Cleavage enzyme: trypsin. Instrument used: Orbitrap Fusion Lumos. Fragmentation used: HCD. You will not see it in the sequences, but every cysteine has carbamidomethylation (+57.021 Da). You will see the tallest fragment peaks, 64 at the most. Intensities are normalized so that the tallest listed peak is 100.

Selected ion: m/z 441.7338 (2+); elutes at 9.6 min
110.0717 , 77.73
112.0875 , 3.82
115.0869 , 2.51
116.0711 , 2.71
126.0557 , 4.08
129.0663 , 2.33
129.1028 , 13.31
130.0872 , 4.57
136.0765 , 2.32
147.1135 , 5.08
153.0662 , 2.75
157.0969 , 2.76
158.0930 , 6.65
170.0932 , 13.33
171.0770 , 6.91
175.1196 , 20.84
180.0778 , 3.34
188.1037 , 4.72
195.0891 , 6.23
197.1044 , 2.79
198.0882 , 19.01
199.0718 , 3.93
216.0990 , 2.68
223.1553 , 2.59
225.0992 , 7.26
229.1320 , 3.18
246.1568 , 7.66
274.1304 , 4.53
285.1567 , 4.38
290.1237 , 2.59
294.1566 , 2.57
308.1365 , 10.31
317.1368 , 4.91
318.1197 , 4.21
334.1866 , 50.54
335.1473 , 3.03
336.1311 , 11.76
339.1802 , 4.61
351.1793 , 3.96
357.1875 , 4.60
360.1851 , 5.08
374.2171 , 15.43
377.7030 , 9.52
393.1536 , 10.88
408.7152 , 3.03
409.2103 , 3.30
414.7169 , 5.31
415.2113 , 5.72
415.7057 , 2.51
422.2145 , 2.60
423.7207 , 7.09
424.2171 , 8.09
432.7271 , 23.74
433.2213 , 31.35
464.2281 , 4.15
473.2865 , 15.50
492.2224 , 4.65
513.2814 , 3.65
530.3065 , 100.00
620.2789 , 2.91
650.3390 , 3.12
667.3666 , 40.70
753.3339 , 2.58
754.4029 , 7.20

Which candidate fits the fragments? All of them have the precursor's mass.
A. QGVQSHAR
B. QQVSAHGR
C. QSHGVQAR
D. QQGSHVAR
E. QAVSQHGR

QSHGVQAR, candidate C.

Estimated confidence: 0.99
Ions assigned:
- y1, 175.1196
- y2, 246.1568
- y3, 374.2171
- y4, 473.2865
- y5, 530.3065
- y6, 667.3666
- y6^2+, 334.1866
- y7, 754.4029
- y7^2+, 377.7030
- b2, 216.0990
- y1-17, 158.0930
- y2-17, 229.1320
- y3-17, 357.1875
- y5-17, 513.2814
- y6-17, 650.3390
- b2-18, 198.0882
- b2-17, 199.0718
- b3-18, 335.1473
- b3-17, 336.1311
- b4-17, 393.1536
- b5-17, 492.2224
- b6-17, 620.2789
- a2, 188.1037
- parent-18^2+, 432.7271
- parent-17^2+, 433.2213
- GV-28 internal, 129.1028
- GV internal, 157.0969
- HG internal, 195.0891
- SH-28 internal, 197.1044
- SH internal, 225.0992
- GVQ internal, 285.1567
- HGV internal, 294.1566
- HGVQ internal, 422.2145
- immonium H, 110.0717
- immonium R-17, 112.0875